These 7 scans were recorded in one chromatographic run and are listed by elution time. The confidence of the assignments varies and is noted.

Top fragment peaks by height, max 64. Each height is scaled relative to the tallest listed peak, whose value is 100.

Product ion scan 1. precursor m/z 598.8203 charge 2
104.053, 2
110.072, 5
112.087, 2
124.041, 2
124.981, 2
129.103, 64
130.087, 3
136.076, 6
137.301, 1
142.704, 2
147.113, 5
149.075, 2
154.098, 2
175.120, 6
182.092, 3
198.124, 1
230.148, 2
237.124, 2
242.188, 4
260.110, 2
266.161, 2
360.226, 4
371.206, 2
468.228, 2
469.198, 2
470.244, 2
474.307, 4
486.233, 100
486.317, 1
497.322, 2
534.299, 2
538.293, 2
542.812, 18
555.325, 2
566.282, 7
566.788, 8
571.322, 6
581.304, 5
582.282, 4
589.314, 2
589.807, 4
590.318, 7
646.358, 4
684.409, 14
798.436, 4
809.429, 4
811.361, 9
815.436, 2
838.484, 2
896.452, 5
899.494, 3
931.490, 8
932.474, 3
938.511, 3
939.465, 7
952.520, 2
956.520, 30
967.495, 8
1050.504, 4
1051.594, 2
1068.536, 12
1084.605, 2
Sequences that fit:
1. KTASYGDTVVR	highly likely, 90%
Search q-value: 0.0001 | From protein: Phosphatidylethanolamine N-methyltransferase (DEACI_0852, A0A8S0W9N7) | Neutral mass: 1195.626 Da | Order taken from the database: G6-D7, T8-V10
Assigned peaks: 175.12 -> y1 +R, 474.31 -> y4 +TVV, 646.36 -> y6 +GD, 809.43 -> y7 +Y, 896.45 -> y8 +S, 967.50 -> y9 +A, 1068.54 -> y10 +T, 230.15 -> b2 +KT, 571.32 -> y5-H2O, 589.81 -> p-H2O++, 590.32 -> p-NH3++, 112.09 -> R-NH3 immonium, 136.08 -> Y immonium
Further peaks fit a co-eluting peptide: LKGTNPNINVK (2+), giving 147.11 -> y1, 242.19 -> b2, 360.23 -> y3, 684.41 -> y6, 838.48 -> b8, 899.49 -> y8, 956.52 -> y9, 1051.59 -> b10

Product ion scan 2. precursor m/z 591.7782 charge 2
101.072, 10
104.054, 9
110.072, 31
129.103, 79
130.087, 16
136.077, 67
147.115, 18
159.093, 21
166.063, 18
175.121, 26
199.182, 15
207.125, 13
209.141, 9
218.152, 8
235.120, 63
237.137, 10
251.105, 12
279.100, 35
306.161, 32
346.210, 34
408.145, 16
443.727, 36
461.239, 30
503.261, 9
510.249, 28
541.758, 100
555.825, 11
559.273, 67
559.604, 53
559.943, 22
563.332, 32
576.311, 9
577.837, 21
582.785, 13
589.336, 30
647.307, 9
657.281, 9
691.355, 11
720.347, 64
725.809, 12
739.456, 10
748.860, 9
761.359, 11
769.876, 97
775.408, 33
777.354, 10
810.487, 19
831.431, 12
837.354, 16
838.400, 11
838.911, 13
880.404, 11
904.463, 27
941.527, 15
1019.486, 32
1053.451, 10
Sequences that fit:
1. YDEWKDAGAK	almost certain, 99%
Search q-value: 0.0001 | From protein: Trimethylamine methyltransferase MttB (DEACI_1255, A0A8S0WF18) | Neutral mass: 1181.542 Da | Order taken from the database: A7-G8
Assigned peaks: 147.12 -> y1 +K, 218.15 -> y2 +A, 346.21 -> y4 +AG, 461.24 -> y5 +D, 589.34 -> y6 +K, 775.41 -> y7 +W, 904.46 -> y8 +E, 1019.49 -> y9 +D, 510.25 -> y9++, 279.10 -> b2 +YD, 408.15 -> b3 +E, 837.35 -> b6 +WKD, 129.10 -> y1-H2O, 130.09 -> y1-NH3, 443.73 -> y8-H2O++, 251.11 -> a2, 136.08 -> Y immonium, 159.09 -> W immonium

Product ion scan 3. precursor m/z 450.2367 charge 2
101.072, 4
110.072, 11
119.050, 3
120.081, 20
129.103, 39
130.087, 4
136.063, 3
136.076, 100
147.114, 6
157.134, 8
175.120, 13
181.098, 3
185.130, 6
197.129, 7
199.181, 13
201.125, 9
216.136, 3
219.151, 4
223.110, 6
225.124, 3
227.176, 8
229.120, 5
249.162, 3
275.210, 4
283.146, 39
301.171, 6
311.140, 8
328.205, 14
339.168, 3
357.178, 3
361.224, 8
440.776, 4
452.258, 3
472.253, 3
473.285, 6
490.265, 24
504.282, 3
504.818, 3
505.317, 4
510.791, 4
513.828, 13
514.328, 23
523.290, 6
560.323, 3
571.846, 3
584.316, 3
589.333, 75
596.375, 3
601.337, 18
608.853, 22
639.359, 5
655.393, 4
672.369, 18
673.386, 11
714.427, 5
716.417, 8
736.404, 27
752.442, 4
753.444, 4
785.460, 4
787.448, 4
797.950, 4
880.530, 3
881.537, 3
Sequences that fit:
1. YFVESVR	almost certain, 98%
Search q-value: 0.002 | Neutral mass: 898.459 Da | Order taken from the database: S5-V6
Assigned peaks: 175.12 -> y1 +R, 361.22 -> y3 +SV, 490.27 -> y4 +E, 589.33 -> y5 +V, 736.40 -> y6 +F, 311.14 -> b2 +YF, 472.25 -> y4-H2O, 283.15 -> a2, 201.13 -> int VE-CO, 229.12 -> int VE, 120.08 -> F immonium, 136.08 -> Y immonium
Further peaks fit a co-eluting peptide: LIAPSIER (2+), giving 227.18 -> b2, 504.28 -> y4, 601.34 -> y5, 672.37 -> y6, 785.46 -> y7

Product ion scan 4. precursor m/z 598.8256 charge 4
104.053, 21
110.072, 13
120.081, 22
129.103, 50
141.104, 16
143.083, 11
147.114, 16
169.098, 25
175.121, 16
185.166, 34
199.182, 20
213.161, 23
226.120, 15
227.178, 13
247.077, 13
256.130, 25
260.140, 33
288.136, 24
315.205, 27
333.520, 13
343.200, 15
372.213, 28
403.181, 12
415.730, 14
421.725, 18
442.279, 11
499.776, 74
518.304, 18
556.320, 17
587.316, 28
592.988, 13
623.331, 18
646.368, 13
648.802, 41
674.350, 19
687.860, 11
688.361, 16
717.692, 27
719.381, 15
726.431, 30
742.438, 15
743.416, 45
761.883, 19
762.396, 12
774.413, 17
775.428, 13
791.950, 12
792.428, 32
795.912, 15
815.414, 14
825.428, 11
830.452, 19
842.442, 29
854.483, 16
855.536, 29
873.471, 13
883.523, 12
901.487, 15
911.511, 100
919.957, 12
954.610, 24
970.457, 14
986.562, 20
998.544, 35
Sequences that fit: unidentified
Neutral mass: 2391.273 Da
Several fragments fit a peptide of similar m/z: TWGQGLNPVAR (2+), giving 175.12 -> y1, 288.14 -> b2, 442.28 -> y4, 556.32 -> y5, 726.43 -> y7, 854.48 -> y8, 911.51 -> y9

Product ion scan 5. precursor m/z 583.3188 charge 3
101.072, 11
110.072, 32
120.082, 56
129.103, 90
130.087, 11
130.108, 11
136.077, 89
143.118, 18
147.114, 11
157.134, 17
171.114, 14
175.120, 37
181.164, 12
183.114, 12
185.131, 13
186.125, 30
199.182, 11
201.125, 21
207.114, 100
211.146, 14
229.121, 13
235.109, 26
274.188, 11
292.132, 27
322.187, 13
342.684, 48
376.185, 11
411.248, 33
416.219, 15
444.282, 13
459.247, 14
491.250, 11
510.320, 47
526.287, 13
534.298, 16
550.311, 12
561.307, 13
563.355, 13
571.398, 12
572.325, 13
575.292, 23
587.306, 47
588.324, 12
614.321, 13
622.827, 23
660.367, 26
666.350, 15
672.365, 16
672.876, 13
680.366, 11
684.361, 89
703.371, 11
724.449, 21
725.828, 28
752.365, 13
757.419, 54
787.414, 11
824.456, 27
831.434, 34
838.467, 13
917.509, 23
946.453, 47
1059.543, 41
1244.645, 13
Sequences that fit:
1. AYGLVGKIDFPGAHFR	almost certain, 99%
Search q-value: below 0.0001 | From protein: Phosphoribosylamine--glycine ligase (purD, A0A8S0WN31) | Neutral mass: 1746.935 Da | Order taken from the database: A1-Y2, G12-A13
Assigned peaks: 175.12 -> y1 +R, 322.19 -> y2 +F, 459.25 -> y3 +H, 587.31 -> y5 +GA, 684.36 -> y6 +P, 342.68 -> y6++, 831.43 -> y7 +F, 416.22 -> y7++, 946.45 -> y8 +D, 1059.54 -> y9 +I, 1244.65 -> y11 +GK, 622.83 -> y11++, 672.37 -> y12++ +V, 757.42 -> y14++ +GL, 235.11 -> b2 +AY, 292.13 -> b3 +G, 561.31 -> b6 +LVG, 917.51 -> b9 +KID, 787.41 -> b15++, 614.32 -> y11-NH3++, 572.33 -> b11-H2O++, 207.11 -> a2, 143.12 -> int GL-CO, 171.11 -> int GL, 186.13 -> int GK, 201.13 -> int ID-CO, 229.12 -> int ID, 376.19 -> int IDF, 110.07 -> H immonium, 120.08 -> F immonium, 136.08 -> Y immonium

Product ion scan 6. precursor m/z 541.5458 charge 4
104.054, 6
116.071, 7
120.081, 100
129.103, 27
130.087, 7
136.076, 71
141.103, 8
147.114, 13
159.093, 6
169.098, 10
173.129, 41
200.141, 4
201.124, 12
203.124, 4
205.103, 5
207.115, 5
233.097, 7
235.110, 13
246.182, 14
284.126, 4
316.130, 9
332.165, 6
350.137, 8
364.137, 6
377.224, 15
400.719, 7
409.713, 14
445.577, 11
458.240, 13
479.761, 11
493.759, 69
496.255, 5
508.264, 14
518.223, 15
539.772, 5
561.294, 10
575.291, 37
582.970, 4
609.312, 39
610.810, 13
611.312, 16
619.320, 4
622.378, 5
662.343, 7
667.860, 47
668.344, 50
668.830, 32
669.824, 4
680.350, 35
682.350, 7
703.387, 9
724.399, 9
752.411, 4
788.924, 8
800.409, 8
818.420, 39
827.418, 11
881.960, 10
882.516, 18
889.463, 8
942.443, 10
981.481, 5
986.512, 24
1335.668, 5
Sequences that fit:
1. TVTVWEIPEEVKQKYASR	highly likely, 90%
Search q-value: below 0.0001 | From protein: 4Fe-4S ferredoxin, iron-sulfur binding domain protein (DEACI_1576, A0A8S0VWI9) | Neutral mass: 2162.154 Da | Order taken from the database: T1-V2, T3-V4, P8-K12, Q13-K14, Y15-R18
Assigned peaks: 496.26 -> y4, 752.41 -> y6 +QK, 667.86 -> y11++, 445.58 -> y11+++, 724.40 -> y12++ +I, 788.92 -> y13++ +E, 881.96 -> y14++ +W, 201.12 -> b2 +TV, 610.81 -> y10-NH3++, 986.51 -> b17-NH3++, 173.13 -> a2, 136.08 -> Y immonium, 159.09 -> W immonium, 611.31 -> y10-NH3++ iso1
Further peaks fit a co-eluting peptide: AKRFEADPAYADFATMMVK (4+), giving 147.11 -> y1, 200.14 -> b2, 246.18 -> y2, 377.22 -> y3, 508.26 -> y4, 609.31 -> y5, 680.35 -> y6, 818.42 -> b7, 827.42 -> y7, 942.44 -> y8

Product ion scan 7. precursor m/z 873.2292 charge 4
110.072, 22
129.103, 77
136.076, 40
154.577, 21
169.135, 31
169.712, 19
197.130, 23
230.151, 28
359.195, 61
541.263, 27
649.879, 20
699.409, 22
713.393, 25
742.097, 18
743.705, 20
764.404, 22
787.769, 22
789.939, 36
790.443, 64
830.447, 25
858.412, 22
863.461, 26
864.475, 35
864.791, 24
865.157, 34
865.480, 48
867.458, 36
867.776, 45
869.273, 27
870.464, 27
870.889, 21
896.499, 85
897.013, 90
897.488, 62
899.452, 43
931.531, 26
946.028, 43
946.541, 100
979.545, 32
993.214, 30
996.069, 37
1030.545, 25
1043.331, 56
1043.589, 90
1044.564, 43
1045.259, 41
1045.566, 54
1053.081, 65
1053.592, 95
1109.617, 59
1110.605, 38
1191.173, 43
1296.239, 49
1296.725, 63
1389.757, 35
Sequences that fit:
1. TKEPGSLGEPLYLDVVNVFYGRETKPVIVGGR	highly likely, 90%
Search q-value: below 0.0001 | From protein: Pyruvate:ferredoxin oxidoreductase (DEACI_1060, A0A8S0XVN2) | Neutral mass: 3488.888 Da | Order taken from the database: T1-K2, P4-G5, S6-L7, G8-E9, P10-L11, D14-V15, N17-V18, F19-R32
Assigned peaks: 789.94 -> y14++, 896.50 -> y16++ +NV, 946.03 -> y17++ +V, 1053.08 -> y19++ +DV, 1109.62 -> y20++ +L, 1191.17 -> y21++ +Y, 1296.24 -> y23++ +PL, 864.48 -> y23+++, 993.21 -> y27+++, 1044.56 -> y29+++ +PG, 230.15 -> b2 +TK, 359.20 -> b3 +E, 713.39 -> b7, 899.45 -> b9 +GE, 541.26 -> int PGSLGE, 136.08 -> Y immonium, 790.44 -> y14++ iso1

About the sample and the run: Source species: Acididesulfobacillus acetoxydans. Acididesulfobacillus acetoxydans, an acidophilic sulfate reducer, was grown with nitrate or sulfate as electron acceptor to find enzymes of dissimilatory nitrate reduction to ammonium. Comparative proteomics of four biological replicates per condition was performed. Recorded for this sample: strain: DSM 29876; material: cells; medium: anoxic basal medium with glycerol and yeast extract; time: mid-exponential phase; treatment: sulfate as electron acceptor (20 mM sulfate). The proteins had been digested by trypsin. MS/MS on Orbitrap Exploris 480, fragmentation by HCD.